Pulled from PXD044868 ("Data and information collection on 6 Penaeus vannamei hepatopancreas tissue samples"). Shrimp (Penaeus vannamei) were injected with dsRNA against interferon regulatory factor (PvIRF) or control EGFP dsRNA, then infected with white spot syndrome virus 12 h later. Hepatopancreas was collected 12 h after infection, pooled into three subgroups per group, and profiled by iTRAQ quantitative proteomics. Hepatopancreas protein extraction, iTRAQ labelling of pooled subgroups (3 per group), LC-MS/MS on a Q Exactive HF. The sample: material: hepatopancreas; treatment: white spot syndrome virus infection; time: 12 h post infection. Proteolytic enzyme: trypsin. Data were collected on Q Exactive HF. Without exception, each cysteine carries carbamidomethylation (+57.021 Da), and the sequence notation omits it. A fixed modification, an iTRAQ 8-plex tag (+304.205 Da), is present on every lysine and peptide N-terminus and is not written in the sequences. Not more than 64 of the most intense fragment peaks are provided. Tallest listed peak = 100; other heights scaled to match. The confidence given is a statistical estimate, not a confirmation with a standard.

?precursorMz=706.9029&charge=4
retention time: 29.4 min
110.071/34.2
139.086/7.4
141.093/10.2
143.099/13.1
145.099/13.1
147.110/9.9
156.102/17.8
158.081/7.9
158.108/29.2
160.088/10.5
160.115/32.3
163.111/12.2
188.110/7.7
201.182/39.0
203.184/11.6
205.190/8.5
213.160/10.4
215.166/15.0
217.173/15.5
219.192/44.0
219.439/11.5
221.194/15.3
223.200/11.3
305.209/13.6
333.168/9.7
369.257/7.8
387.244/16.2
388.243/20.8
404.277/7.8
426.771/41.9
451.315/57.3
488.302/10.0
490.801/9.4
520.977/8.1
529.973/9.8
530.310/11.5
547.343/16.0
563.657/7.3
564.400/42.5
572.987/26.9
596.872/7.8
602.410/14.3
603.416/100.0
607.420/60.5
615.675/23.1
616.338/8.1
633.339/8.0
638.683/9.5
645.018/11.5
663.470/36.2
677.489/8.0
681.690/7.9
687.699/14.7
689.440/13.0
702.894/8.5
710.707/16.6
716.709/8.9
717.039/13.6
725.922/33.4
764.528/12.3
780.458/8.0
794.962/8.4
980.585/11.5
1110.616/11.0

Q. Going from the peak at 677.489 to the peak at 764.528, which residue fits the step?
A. The gap is 87.039, which matches serine (S), residue mass 87.032.

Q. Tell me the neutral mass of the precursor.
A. From (m/z − 1.00728) × 4 we get 2823.582 Da.

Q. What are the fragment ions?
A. 451.315 y1+, 564.400 y2+, 677.489 y3+, 764.528 y4+, 369.257 b1++, 426.771 b2++, 980.585 b3+, 490.801 b3++, 547.343 b4++, 596.872 b5++, 725.922 b8++, 529.973 b9+++, 572.987 b10+++, 615.675 b11+++, 687.699 b13+++, 716.709 b14+++, 110.071 imm H, 305.209 cleaved tag, 530.310 b9+++ isotope, 717.039 b14+++ isotope

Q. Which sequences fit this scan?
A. KDQLVSGNHEQSESIIK
P(correct): 99%
Not ruled out: none close